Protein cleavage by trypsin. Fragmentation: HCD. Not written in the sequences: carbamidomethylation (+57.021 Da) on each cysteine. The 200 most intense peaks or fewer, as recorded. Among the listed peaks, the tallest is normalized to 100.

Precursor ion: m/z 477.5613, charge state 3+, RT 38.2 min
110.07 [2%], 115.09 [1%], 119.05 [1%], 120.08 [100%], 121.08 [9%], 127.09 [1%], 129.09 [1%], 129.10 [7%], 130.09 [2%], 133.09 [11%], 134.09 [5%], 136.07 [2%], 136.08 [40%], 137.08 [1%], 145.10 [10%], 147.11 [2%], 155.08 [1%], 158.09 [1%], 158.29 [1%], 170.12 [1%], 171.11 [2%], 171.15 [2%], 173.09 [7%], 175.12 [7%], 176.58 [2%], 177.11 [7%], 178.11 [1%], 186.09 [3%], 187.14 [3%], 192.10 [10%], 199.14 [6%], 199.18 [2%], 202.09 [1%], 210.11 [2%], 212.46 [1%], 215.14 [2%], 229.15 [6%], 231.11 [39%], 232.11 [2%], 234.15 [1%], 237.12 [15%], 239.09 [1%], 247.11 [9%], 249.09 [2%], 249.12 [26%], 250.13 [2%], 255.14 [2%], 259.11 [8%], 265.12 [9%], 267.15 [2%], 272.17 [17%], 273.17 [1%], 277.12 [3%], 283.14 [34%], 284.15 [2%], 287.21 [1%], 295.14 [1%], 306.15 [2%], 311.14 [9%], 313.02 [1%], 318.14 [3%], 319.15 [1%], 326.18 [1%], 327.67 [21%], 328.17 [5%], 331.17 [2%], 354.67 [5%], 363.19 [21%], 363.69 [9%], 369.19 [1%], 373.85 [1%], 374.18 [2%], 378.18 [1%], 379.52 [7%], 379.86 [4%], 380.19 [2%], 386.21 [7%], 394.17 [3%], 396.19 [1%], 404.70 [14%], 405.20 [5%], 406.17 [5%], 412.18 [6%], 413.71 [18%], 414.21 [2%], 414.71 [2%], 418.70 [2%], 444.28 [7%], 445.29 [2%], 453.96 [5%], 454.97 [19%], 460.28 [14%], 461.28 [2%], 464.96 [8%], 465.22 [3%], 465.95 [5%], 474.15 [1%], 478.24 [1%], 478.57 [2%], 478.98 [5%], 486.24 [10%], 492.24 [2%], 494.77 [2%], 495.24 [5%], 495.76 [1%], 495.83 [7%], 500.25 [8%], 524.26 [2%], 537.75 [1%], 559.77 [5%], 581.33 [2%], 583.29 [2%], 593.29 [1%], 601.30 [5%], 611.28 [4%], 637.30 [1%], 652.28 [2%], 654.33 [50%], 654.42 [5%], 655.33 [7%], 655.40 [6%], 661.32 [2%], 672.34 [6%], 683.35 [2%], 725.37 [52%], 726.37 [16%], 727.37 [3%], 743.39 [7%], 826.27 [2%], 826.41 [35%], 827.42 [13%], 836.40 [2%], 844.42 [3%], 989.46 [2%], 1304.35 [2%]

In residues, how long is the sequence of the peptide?
The peptide is 12 residues long.

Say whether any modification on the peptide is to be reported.
Nope.

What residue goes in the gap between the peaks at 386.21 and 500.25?
Delta = 114.04; match: asparagine (N) (residue mass 114.04).

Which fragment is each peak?
120.08 [imm F], 725.37 [y7-18], 654.33 [y6-18], 136.08 [imm Y], 826.41 [y8-18], 283.14 [int. FY-28], 249.12 [a2], 363.19 [y7-18^2], 327.67 [y6-18^2], 413.71 [y8-18^2], 272.17 [y2], 726.37 [y7-18 iso1], 237.12 [int. YT-28], 827.42 [y8-18 iso1], 145.10 [int. TA-28], 265.12 [int. YT], 311.14 [int. FY], 247.11 [int. YT-18], 363.69 [y7-18^2 iso1], 121.08 [imm F iso1], 500.25 [y4], 259.11 [b2-18], 655.33 [y6-18 iso1], 175.12 [y1], 386.21 [y3], 173.09 [int. TA], 672.34 [y6], 412.18 [int. FYT], 495.24 [y9-18^2], 328.17 [y6-18^2 iso1], 406.17 [b3-18], 601.30 [y5], 277.12 [b2], 394.17 [int. FYT-18], 844.42 [y8], 727.37 [y7-18 iso2], 414.21 [y8-18^2 iso1], 583.29 [y5-18], 250.13 [a2 iso1], 255.14 [y2-17], 284.15 [int. FY-28 iso1], 267.15 [int. FF-28], 414.71 [y8-18^2 iso2], 295.14 [int. FF], 369.19 [y3-17], 396.19 [a3], 137.08 [imm Y iso1], 273.17 [y2 iso1], 158.09 [y1-17], 155.08 [int. TA-18]

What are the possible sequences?
EFFYTAATNNPR (prob. 99%)

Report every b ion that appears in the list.
b2.

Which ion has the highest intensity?
It is imm F at m/z 120.08: the immonium ion of phenylalanine.

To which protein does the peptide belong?
Cryptochrome-2 (CRY2, Q49AN0), residues 313 to 324; the same sequence is also encoded elsewhere (other genes: 1).